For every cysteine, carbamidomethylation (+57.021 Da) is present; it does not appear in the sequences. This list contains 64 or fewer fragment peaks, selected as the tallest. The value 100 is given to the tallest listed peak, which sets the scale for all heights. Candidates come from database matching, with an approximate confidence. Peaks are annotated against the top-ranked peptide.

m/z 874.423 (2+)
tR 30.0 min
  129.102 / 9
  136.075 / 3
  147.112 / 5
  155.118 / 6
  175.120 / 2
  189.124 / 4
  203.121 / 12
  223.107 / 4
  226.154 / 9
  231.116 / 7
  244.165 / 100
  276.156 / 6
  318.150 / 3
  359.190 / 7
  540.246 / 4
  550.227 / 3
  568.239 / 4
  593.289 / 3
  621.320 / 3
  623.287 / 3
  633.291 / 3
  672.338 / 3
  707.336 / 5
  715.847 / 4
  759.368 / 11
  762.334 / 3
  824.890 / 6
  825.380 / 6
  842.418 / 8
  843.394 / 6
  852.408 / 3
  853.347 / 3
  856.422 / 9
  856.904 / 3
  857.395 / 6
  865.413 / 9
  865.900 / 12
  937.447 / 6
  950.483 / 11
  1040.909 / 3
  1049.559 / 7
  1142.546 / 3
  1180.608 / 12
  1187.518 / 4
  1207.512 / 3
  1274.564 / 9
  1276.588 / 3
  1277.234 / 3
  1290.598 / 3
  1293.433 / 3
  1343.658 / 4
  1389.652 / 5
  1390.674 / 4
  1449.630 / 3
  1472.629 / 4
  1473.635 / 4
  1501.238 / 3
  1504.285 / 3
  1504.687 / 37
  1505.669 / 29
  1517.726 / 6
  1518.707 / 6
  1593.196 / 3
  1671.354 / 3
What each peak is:
* 147.112 = y1 +K
* 244.165 = y2 +P
* 359.190 = y3 +D
* 621.320 = y5 +YV
* 950.483 = y8 +NSK
* 1049.559 = y9 +V
* 1180.608 = y10 +M
* 1343.658 = y11 +Y
* 672.338 = y11++
* 715.847 = y12++ +S
* 1517.726 = y13 +S
* 759.368 = y13++
* 824.890 = y14++ +M
* 231.116 = b2 +VM
* 318.150 = b3 +S
* 568.239 = b5 +SY
* 1290.598 = b11
* 1389.652 = b12 +V
* 1504.687 = b13 +D
* 129.102 = y1-H2O
* 226.154 = y2-H2O
* 707.336 = y12-NH3++
* 550.227 = b5-H2O
* 203.121 = a2
* 540.246 = a5
* 865.413 = parent-H2O++
* 865.900 = parent-NH3++
* 136.075 = imm. Y
Rank 1: VMSSYMVNSKYVDPK (prob. 99%)
PTMs: none; Molecular formula: C77H122N18O24S2; Calculated monoisotopic mass: 1746.8321 Da; Share of listed intensity explained: 64%; Precursor neutral mass: 1746.831 Da; Residues whose order the peaks leave open: N8-K10

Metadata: Sample details: run type: standard. Precursor fragmentation: HCD. These are synthetic peptides, not a digest.